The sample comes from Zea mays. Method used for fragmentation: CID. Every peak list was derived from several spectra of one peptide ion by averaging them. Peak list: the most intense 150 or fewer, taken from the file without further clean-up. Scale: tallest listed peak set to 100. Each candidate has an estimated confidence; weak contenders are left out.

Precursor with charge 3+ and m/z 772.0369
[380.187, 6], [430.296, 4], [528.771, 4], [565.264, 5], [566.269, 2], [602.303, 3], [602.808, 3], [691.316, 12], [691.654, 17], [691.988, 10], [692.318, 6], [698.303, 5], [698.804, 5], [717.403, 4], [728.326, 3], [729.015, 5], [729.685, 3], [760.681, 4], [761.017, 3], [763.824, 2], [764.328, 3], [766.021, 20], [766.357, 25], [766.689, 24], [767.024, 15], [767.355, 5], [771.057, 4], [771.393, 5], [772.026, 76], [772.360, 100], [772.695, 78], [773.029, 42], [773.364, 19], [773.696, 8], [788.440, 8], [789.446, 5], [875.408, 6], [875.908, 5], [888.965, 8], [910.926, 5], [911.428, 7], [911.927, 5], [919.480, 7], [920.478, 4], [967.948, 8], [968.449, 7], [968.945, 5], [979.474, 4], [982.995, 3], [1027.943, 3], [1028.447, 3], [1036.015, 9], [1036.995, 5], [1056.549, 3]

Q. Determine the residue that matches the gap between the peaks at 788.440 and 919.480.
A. Here the gap is 131.040, a match for methionine (M) with its residue mass of 131.040.

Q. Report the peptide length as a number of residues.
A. 20 amino acid residues.

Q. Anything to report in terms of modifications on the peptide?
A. No, none to report.

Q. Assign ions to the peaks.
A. 430.296 [y_4], 717.403 [y_7], 788.440 [y_8], 919.480 [y_9], 528.771 [y_10²⁺], 602.303 [y_11²⁺], 875.408 [y_15²⁺], 910.926 [y_16²⁺], 967.948 [y_17²⁺], 691.316 [y_18³⁺], 729.015 [y_19³⁺], 380.187 [b_3], 565.264 [b_5], 728.326 [b_6], 698.303 [b_11²⁺], 763.824 [b_12²⁺], 1027.943 [b_18²⁺], 766.021 [precursor-H2O³⁺], 772.026 [precursor³⁺], 566.269 [b_5+i], 602.808 [y_11²⁺+i], 691.654 [y_18³⁺+i], 691.988 [y_18³⁺+2i], 692.318 [y_18³⁺+3i], 698.804 [b_11²⁺+i], 764.328 [b_12²⁺+i], 766.357 [precursor-H2O³⁺+i], 766.689 [precursor-H2O³⁺+2i], 767.024 [precursor-H2O³⁺+3i], 772.360 [precursor³⁺+i], 772.695 [precursor³⁺+2i], 773.029 [precursor³⁺+3i], 789.446 [y_8+i], 875.908 [y_15²⁺+i], 911.428 [y_16²⁺+i], 911.927 [y_16²⁺+2i], 920.478 [y_9+i], 968.449 [y_17²⁺+i], 968.945 [y_17²⁺+2i], 1028.447 [b_18²⁺+i]

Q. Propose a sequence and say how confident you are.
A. ELHNAYGYYFHMATADGLLK
How sure: near certain
Also possible: none found